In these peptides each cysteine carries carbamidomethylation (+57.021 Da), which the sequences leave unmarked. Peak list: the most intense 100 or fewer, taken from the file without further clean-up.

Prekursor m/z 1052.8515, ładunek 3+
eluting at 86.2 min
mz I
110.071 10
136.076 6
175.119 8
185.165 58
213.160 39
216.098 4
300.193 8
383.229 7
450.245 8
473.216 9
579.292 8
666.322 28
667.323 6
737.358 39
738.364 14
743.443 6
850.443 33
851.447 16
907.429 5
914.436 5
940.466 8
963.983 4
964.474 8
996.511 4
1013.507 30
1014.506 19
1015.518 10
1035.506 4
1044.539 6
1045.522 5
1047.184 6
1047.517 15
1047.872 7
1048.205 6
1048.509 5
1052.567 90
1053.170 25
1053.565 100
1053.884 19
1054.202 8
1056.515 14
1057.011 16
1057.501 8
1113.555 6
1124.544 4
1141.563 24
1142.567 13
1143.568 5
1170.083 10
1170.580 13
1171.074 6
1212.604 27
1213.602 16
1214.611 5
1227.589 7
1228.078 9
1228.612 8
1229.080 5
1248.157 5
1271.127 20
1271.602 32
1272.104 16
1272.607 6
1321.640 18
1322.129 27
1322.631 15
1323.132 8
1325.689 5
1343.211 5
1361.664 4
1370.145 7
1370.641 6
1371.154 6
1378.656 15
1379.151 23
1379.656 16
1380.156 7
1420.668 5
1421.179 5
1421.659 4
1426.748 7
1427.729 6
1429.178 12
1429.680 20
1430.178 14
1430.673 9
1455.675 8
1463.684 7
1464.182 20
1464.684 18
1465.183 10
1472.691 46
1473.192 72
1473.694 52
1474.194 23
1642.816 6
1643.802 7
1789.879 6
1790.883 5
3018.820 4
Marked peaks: 175.119 [y1 +R]; 450.245 [y3 +FQ]; 579.292 [y4 +E]; 666.322 [y5 +S]; 737.358 [y6 +A]; 850.443 [y7 +L]; 1013.507 [y8 +Y]; 1141.563 [y9 +Q]; 1212.604 [y10 +A]; 1325.689 [y11 +L]; 1426.748 [y12 +T]; 1642.816 [y14 +TD]; 1789.879 [y15 +F]; 963.983 [y16²⁺ +H]; 1056.515 [y19²⁺ +GGA]; 1170.083 [y21²⁺ +NI]; 1227.589 [y22²⁺ +D]; 1321.640 [y24²⁺ +TS]; 1378.656 [y25²⁺ +N]; 1429.178 [y26²⁺ +T]; 1472.691 [y27²⁺ +S]; 213.160 [b2 +VL]; 300.193 [b3 +S]; 1045.522 [b10]; 1124.544 [y9-NH3]; 1047.517 [y19-H2O²⁺]; 1370.145 [y25-NH3²⁺]; 1420.668 [y26-NH3²⁺]; 1463.684 [y27-H2O²⁺]; 1464.182 [y27-NH3²⁺]; 383.229 [b4-H2O]; 914.436 [b9-H2O]; 907.429 [b18-H2O²⁺]; 185.165 [a2]; 1047.184 [prec-NH3³⁺]; 216.098 [internal TN]; 110.071 [imm H]; 136.076 [imm Y]; 667.323 [y5 isotope]; 738.364 [y6 isotope]; 851.447 [y7 isotope]; 1014.506 [y8 isotope]; 1015.518 [y8 2nd isotope]; 1057.011 [y19²⁺ isotope]; 1142.567 [y9 isotope]; 1143.568 [y9 2nd isotope]; 1170.580 [y21²⁺ isotope]; 1171.074 [y21²⁺ 2nd isotope]; 1213.602 [y10 isotope]; 1214.611 [y10 2nd isotope]; 1370.641 [y25-NH3²⁺ isotope]; 1371.154 [y25-NH3²⁺ 2nd isotope]; 1379.151 [y25²⁺ isotope]; 1379.656 [y25²⁺ 2nd isotope]; 1380.156 [y25²⁺ 3rd isotope]; 1421.179 [y26-NH3²⁺ isotope]; 1429.680 [y26²⁺ isotope]; 1430.178 [y26²⁺ 2nd isotope]; 1430.673 [y26²⁺ 3rd isotope]; 1464.684 [y27-NH3²⁺ isotope]; 1465.183 [y27-NH3²⁺ 2nd isotope]; 1473.192 [y27²⁺ isotope]; 1473.694 [y27²⁺ 2nd isotope]; 1474.194 [y27²⁺ 3rd isotope]; 1790.883 [y15 isotope]
Candidates:
1) VLSTNTSDNIGGAHFTDTLAQYLASEFQR (prob. 0.99)
Molecular formula: C137H210N38O48
Theoretical neutral mass: 3155.5160 Da
Precursor mass error: +5.3 ppm
Bonds covered: 21 of 28
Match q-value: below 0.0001
From protein: Heat shock 70 kDa protein 14 (Hspa14, Q99M31)
Residues: 217-245
Observed mass: 3155.533 Da

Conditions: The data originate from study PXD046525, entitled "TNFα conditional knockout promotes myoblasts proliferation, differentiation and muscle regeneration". Sample origin: Mus musculus. The sample: material: primary myoblasts; genotype: floxed control (Tnf flox); time: 2 days differentiation; extract: cytoplasmic protein fraction. Proteins were subjected to digestion with trypsin. Note that the data were acquired on Orbitrap Exploris 480 with HCD fragmentation.